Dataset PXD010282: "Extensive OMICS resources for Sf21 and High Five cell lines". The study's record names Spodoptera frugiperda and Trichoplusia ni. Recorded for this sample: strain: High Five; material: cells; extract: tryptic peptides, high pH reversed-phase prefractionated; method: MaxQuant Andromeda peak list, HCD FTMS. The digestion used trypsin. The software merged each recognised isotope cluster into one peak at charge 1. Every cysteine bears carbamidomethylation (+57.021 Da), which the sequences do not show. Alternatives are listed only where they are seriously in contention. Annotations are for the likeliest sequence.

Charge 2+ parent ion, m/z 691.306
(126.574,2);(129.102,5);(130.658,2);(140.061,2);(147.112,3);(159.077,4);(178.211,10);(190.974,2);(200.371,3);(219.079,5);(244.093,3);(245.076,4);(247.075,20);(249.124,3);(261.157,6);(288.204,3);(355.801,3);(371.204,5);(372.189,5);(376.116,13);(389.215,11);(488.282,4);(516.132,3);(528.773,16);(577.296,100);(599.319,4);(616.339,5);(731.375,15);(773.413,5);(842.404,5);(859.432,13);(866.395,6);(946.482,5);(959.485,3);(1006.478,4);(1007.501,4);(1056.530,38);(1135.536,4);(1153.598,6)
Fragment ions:
  147.11 y1 +K
  261.16 y2 +N
  389.22 y3 +Q
  488.28 y4 +V
  616.34 y5 +Q
  731.38 y6 +D
  859.43 y7 +Q
  1006.48 y8 +F
  1135.54 y9 +E
  247.08 b2 +MD
  376.12 b3 +E
  129.10 y1-H2O
  371.20 y3-H2O
  372.19 y3-NH3
  599.32 y5-NH3
  842.40 y7-NH3
  219.08 a2
Candidate peptides:
- MDEFQDQVQNK (prob. 99%)
PTMs: none; Chemical formula: C57H88N16O22S; Backbone bonds with an ion: 9 of 10; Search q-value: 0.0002; Measured neutral mass: 1380.597 Da